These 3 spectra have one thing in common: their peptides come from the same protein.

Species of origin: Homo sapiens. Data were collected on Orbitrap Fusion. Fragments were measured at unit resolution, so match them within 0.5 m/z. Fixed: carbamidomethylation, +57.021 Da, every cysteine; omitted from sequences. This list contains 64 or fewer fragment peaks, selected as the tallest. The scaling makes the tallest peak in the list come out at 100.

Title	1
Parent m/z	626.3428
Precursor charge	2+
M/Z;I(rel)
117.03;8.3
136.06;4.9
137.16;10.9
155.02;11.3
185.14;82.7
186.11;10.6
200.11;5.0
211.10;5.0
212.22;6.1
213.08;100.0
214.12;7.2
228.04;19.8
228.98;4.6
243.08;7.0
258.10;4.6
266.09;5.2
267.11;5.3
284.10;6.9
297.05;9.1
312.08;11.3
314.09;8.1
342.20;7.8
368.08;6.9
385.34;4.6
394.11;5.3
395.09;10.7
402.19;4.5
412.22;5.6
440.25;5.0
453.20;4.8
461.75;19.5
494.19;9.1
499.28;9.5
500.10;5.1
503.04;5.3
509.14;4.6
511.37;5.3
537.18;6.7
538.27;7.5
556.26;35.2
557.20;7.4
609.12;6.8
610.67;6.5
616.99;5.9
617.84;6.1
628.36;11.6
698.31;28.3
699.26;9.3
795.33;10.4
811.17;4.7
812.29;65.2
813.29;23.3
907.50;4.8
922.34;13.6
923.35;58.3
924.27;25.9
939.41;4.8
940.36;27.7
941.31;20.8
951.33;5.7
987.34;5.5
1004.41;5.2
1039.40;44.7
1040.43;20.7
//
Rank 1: VLVQNAAGSQEK(+8) (99%)
Ion assignments: 155.02 [y1], 185.14 [a2], 213.08 [b2], 266.09 [y2-H2O], 267.11 [y2-NH3], 312.08 [b3], 314.09 [y6^2], 394.11 [y3-H2O], 395.09 [y3-NH3], 440.25 [b4], 461.75 [y9-H2O^2], 499.28 [y4], 537.18 [b5-NH3], 538.27 [y5-H2O], 556.26 [y5], 557.20 [y5 isotope], 609.12 [y6-H2O], 698.31 [y7], 699.26 [y7 isotope], 795.33 [y8-NH3], 812.29 [y8], 813.29 [y8 isotope], 922.34 [y9-H2O], 923.35 [y9-NH3], 924.27 [y9-NH3 isotope], 940.36 [y9], 941.31 [y9 isotope], 951.33 [b10-NH3], 1039.40 [y10], 1040.43 [y10 isotope]

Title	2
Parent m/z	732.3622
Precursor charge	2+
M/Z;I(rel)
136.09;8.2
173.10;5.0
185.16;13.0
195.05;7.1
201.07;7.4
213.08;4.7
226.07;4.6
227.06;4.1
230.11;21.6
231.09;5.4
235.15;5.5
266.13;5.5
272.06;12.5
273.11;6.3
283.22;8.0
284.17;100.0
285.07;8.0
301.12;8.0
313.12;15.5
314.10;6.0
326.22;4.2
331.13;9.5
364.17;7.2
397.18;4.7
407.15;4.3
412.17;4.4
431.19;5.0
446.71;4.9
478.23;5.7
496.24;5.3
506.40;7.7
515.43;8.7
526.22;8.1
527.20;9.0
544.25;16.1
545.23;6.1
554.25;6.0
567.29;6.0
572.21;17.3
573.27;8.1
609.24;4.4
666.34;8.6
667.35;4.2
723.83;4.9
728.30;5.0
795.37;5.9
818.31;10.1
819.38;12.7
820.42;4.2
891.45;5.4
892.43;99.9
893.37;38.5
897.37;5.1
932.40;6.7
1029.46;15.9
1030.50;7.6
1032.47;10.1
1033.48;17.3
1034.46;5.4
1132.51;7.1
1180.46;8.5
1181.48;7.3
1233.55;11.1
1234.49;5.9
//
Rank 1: EAAYHPEVAPDVR(+10) (99%)
Ion assignments: 136.09 [immonium Y], 173.10 [a2], 185.16 [y1], 201.07 [b2], 266.13 [y2-H2O], 272.06 [b3], 284.17 [y2], 407.15 [a4], 446.71 [y8^2], 478.23 [y4-H2O], 496.24 [y4], 515.43 [y9^2], 544.25 [a5], 554.25 [b5-H2O], 567.29 [y5], 572.21 [b5], 573.27 [b5 isotope], 666.34 [y6], 667.35 [y6 isotope], 795.37 [y7], 892.43 [y8], 893.37 [y8 isotope], 897.37 [b8], 1029.46 [y9], 1030.50 [y9 isotope], 1180.46 [b11], 1181.48 [b11 isotope]

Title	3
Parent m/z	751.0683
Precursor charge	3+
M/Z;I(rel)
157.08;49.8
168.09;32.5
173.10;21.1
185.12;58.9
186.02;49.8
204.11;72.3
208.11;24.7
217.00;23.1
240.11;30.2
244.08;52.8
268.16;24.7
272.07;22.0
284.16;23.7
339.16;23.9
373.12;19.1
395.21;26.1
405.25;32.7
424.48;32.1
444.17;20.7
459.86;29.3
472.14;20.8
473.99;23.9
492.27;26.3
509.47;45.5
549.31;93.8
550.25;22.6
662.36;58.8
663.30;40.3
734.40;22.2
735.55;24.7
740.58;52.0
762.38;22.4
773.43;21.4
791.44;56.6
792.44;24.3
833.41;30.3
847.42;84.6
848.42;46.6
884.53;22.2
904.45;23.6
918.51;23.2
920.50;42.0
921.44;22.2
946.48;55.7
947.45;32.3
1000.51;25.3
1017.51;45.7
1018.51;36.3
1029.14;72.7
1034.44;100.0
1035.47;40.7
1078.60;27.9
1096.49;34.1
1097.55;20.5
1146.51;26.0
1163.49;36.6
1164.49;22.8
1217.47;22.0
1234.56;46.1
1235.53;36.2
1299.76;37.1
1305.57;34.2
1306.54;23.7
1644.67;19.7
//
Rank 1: LASEAK(+8)PAAVAAENEEIGSHIK(+8) (99%)
Ion assignments: 157.08 [a2], 185.12 [b2], 244.08 [a3], 268.16 [y2], 272.07 [b3], 373.12 [a4], 405.25 [y3], 424.48 [b9^2], 444.17 [a5], 472.14 [b5], 473.99 [b10^2], 492.27 [y4], 509.47 [b11^2], 549.31 [y5], 550.25 [y5 isotope], 662.36 [y6], 773.43 [y7-H2O], 791.44 [y7], 792.44 [y7 isotope], 847.42 [b9], 848.42 [b9 isotope], 918.51 [a10], 920.50 [y8], 921.44 [y8 isotope], 946.48 [b10], 947.45 [b10 isotope], 1000.51 [b11-NH3], 1017.51 [b11], 1018.51 [b11 isotope], 1034.44 [y9], 1035.47 [y9 isotope], 1146.51 [y10-NH3], 1163.49 [y10], 1164.49 [y10 isotope], 1217.47 [b13 or y11-NH3], 1234.56 [y11], 1235.53 [y11 isotope], 1305.57 [y12], 1306.54 [y12 isotope]

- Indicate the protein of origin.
  Talin-1 (TLN1, Q9Y490).